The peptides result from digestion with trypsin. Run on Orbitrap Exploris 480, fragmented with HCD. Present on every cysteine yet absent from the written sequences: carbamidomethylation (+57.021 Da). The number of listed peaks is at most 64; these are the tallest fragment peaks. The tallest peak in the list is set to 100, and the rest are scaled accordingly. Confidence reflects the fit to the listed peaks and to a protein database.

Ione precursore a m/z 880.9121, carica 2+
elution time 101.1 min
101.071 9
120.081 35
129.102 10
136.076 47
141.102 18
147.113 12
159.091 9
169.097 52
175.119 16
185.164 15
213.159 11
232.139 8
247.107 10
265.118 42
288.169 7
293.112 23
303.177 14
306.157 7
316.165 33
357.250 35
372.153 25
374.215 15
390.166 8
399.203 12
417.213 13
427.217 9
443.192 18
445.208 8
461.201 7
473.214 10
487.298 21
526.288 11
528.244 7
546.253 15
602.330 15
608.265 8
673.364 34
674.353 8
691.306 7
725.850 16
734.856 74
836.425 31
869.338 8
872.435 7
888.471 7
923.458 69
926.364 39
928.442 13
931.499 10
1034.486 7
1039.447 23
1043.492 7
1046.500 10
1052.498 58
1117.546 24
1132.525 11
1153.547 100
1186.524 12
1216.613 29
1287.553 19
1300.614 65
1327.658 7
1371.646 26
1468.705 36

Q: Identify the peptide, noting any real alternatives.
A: EYPAFTESYADLAAGR [99%]

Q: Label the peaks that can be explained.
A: 120.081 (imm F) | 136.076 (imm Y) | 141.102 (internal-PA-CO) | 169.097 (internal-PA) | 175.119 (y1+) | 232.139 (y2+) | 265.118 (a2+) | 293.112 (b2+) | 303.177 (y3+) | 316.165 (internal-PAF) | 372.153 (b3-H2O+) | 374.215 (y4+) | 390.166 (b3+) | 417.213 (internal-PAFT) | 443.192 (b4-H2O+) | 461.201 (b4+) | 487.298 (y5+) | 546.253 (internal-PAFTE) | 602.330 (y6+) | 608.265 (b5+) | 673.364 (y7+) | 691.306 (b6-H2O+) | 725.850 (y14-H2O++) | 734.856 (y14++) | 836.425 (y8+) | 923.458 (y9+) | 1034.486 (y10-H2O+) | 1052.498 (y10+) | 1153.547 (y11+) | 1300.614 (y12+) | 1371.646 (y13+) | 1468.705 (y14+)

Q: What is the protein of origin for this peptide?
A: Substrate-binding component of ABC transporter (pRL100360, Q1M7E6, Rhizobium johnstonii), residues 172 to 187 (not unique: other genes encoding it, 15).

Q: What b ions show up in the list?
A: b2, b3, b4 and b5.

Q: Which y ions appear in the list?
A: y1, y2, y3, y4, y5, y6, y7, y8, y9, y10, y11, y12, y13 and y14.

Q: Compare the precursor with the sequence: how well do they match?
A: By calculation the m/z is 880.9099, which means an error of +2.5 ppm.